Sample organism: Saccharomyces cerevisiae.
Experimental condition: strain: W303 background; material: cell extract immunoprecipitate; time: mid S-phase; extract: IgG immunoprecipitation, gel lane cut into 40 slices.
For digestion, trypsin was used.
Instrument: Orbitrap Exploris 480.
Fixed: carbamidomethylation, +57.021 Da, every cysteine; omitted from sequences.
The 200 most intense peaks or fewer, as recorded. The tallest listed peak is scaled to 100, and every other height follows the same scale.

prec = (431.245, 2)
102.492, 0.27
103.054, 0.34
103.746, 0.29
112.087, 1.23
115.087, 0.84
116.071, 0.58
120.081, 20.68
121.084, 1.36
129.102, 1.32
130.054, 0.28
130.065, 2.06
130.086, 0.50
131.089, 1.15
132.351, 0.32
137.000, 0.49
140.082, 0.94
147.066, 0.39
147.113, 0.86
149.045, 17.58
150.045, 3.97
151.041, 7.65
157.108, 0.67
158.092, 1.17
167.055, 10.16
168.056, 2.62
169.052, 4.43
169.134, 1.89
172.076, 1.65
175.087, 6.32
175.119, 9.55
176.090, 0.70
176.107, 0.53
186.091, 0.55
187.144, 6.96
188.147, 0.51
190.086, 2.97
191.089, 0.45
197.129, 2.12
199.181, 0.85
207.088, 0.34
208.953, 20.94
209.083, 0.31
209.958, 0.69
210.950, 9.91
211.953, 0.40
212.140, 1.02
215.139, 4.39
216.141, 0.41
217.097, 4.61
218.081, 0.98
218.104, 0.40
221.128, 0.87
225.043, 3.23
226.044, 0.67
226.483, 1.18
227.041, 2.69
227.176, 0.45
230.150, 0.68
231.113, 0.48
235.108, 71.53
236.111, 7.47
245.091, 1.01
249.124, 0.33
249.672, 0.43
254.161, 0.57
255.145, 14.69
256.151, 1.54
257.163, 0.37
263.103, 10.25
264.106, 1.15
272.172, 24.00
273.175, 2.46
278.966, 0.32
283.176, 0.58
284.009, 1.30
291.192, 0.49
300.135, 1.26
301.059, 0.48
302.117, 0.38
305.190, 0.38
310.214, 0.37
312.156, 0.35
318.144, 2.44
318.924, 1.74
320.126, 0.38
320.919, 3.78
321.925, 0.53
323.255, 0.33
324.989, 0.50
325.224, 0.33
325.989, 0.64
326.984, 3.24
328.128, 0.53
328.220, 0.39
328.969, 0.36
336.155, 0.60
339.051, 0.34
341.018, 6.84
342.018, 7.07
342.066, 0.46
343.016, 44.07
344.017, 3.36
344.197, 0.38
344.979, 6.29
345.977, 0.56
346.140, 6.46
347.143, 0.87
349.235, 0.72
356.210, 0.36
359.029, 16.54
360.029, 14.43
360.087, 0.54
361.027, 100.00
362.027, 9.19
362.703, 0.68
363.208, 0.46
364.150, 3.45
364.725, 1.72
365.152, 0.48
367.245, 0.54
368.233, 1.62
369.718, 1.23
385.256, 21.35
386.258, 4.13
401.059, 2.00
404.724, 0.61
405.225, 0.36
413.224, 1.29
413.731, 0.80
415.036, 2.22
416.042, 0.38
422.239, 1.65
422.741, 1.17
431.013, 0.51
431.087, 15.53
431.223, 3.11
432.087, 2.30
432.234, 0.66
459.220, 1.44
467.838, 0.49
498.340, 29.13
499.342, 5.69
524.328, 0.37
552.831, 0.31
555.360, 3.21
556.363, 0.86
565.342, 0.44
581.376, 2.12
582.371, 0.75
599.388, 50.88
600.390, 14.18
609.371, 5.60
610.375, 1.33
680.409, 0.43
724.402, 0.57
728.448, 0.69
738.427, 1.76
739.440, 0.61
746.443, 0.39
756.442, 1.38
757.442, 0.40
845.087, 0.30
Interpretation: DFTLIPR [almost certain]
Modified residues: none | Calculated mass: 860.4756 Da | Cleavages seen: 5 of 6 | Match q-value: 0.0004 | From protein: Cell division control protein 53 (CDC53, Q12018) | Position in protein: 321-327 | Organism: Saccharomyces cerevisiae | Observed mass: 860.475 Da
Assignments: {"112.087": "Imm-R-NH3", "120.081": "Imm-F", "121.084": "Imm-F+i", "157.108": "y1-H2O", "158.092": "y1-NH3", "175.119": "y1", "187.144": "internal TL-CO", "188.147": "internal TL-CO+i", "197.129": "internal TL-H2O", "199.181": "internal LI-CO", "215.139": "internal TL", "216.141": "internal TL+i", "221.128": "internal FT-CO", "227.176": "internal LI", "231.113": "internal FT-H2O", "235.108": "a2", "236.111": "a2+i", "245.091": "b2-H2O", "249.124": "internal FT", "249.672": "y4²⁺", "254.161": "y2-H2O", "255.145": "y2-NH3", "256.151": "y2-NH3+i", "263.103": "b2", "264.106": "b2+i", "272.172": "y2", "273.175": "y2+i", "291.192": "y5-H2O²⁺", "336.155": "a3", "346.140": "b3-H2O", "347.143": "b3-H2O+i", "364.150": "b3", "364.725": "y6-H2O²⁺", "365.152": "b3+i", "367.245": "y3-H2O", "368.233": "y3-NH3", "385.256": "y3", "386.258": "y3+i", "422.239": "parent-H2O²⁺", "422.741": "parent-H2O²⁺+i", "459.220": "b4-H2O", "498.340": "y4", "499.342": "y4+i", "581.376": "y5-H2O", "599.388": "y5", "600.390": "y5+i", "728.448": "y6-H2O"}